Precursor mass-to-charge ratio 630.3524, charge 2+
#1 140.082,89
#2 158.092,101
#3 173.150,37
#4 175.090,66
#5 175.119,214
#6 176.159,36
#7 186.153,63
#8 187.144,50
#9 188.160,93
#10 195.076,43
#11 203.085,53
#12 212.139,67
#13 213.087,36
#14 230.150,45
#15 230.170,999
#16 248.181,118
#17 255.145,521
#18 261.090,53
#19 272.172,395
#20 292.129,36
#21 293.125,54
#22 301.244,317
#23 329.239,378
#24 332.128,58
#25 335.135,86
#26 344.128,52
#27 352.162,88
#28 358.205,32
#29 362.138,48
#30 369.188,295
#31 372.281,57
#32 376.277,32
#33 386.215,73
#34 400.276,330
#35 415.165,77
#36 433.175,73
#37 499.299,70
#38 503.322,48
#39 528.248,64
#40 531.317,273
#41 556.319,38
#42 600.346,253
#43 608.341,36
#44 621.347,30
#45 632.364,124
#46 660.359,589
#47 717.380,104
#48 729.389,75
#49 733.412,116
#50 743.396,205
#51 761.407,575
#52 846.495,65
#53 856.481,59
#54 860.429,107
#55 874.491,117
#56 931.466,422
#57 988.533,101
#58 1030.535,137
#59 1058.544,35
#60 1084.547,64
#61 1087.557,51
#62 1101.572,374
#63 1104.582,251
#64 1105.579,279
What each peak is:
y1-NH3: 158.09
internal AM-CO: 175.09
y1: 175.12
internal AM: 203.09
whole tag: 230.17
y2-NH3: 255.15
internal ME: 261.09
y2: 272.17
a1: 301.24
b1: 329.24
internal AME: 332.13
internal MET-H2O: 344.13
internal MET: 362.14
y3-NH3: 369.19
a2: 372.28
y3: 386.22
b2: 400.28
internal AMET: 433.18
y4: 499.30
a3: 503.32
b3: 531.32
y5: 600.35
precursor-H2O^2+: 621.35
a4: 632.36
b4: 660.36
y6: 729.39
a5: 733.41
b5-H2O: 743.40
b5: 761.41
a6: 846.50
b6-H2O: 856.48
y7: 860.43
b6: 874.49
y8: 931.47
b7: 988.53
Best hit: [TMT6plex]-VAMETINPR
Confidence: 0.99
Other candidates: none in contention
Mods: a TMT 6/10/11-plex tag on the N-terminus
Molecular formula: C51[13C]4H95N14[15N]O16S
Explained intensity: 74%

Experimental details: Source species: Rattus norvegicus. Sample details: material: whole brain. Digestion enzyme: trypsin. Acquisition details: instrument Orbitrap Fusion, fragmentation HCD.